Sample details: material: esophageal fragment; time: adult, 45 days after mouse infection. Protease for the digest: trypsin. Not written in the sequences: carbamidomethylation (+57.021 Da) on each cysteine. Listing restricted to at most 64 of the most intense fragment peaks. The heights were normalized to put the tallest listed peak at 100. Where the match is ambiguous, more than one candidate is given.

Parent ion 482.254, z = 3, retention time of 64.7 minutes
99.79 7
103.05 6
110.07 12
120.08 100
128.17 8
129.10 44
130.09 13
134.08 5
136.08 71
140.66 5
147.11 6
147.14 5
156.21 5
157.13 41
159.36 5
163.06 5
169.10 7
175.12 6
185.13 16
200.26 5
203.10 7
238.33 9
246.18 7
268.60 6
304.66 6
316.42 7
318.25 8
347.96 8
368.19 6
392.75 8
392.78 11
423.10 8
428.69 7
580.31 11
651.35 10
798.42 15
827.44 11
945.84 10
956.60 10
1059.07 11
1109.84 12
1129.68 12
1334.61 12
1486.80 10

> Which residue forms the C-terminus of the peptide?
K (lysine).

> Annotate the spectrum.
147.11: y1
246.18: y2
580.31: y5
651.35: y6
798.42: y7
185.13: b2
129.10: y1-H2O
130.09: y1-NH3
157.13: a2
120.08: imm. F
136.08: imm. Y

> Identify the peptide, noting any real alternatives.
AIADYLFANGYVK
Probability correct: 99%

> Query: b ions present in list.
b2.

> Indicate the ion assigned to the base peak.
The ion at m/z 120.08 is imm. F, corresponding to the immonium ion of phenylalanine.